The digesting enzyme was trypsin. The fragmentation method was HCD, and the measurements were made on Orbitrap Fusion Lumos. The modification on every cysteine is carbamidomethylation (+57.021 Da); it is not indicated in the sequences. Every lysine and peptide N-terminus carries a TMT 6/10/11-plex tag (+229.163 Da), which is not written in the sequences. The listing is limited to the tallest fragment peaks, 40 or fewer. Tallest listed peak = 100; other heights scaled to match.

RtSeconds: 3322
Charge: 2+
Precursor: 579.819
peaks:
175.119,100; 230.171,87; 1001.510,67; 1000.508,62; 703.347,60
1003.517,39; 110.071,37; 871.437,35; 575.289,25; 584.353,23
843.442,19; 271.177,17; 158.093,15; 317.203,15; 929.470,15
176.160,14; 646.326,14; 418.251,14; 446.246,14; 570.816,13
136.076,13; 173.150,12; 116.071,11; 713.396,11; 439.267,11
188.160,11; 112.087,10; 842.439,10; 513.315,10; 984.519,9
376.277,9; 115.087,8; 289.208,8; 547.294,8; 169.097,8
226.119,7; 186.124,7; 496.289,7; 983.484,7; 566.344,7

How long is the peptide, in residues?
Residues: 9.

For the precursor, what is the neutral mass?
M = (m/z − 1.00728) × 2 = 1157.623 Da.

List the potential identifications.
SEEAGPALR (confidence 99%)

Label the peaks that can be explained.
[(112.087, "Imm-R-NH3"), (158.093, "y1-NH3"), (169.097, "internal PA"), (175.119, "y1"), (226.119, "internal AGP"), (230.171, "intact tag"), (271.177, "y2-NH3"), (289.208, "a1"), (317.203, "b1"), (418.251, "a2"), (439.267, "y4-NH3"), (446.246, "b2"), (496.289, "y5-NH3"), (513.315, "y5"), (547.294, "a3"), (570.816, "precursor-H2O^2"), (575.289, "b3"), (584.353, "y6"), (646.326, "b4"), (703.347, "b5"), (713.396, "y7"), (842.439, "y8"), (843.442, "a7"), (871.437, "b7"), (984.519, "b8")]

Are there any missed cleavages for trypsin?
The peptide contains none.

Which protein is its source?
AB hydrolase-1 domain-containing protein (Synpcc7942_2433, Q31KF6), residues 206 to 214 (other genes whose proteins hold it: 1).